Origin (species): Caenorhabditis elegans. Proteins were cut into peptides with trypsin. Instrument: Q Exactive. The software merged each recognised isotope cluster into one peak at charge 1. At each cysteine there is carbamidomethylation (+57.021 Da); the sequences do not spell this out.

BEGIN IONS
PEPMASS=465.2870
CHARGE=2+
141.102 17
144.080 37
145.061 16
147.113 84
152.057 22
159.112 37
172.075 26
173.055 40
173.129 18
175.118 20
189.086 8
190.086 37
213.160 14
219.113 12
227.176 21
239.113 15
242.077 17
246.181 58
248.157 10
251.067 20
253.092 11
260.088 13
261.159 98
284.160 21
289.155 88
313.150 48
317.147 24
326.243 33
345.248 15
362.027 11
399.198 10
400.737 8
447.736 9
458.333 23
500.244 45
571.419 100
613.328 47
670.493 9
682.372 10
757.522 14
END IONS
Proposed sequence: GDSVILVVK [firm, 99%]
Modified residues: none
Precursor error: +0.1 ppm
Intensity explained: 36%
Bond coverage: 7 of 8
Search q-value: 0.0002
Source protein: Probable small nuclear ribonucleoprotein Sm D2 (snr-4, Q18786)
Taxon: Caenorhabditis elegans
Neutral mass: 928.559 Da
Order not fixed by the main ion series: G1-D2
Annotation:
mz,ion
145.061,a2
147.113,y1
173.055,b2
242.077,b3-18
246.181,y2
260.088,b3
326.243,int(VIL)
345.248,y3
458.333,y4
571.419,y5
670.493,y6
757.522,y7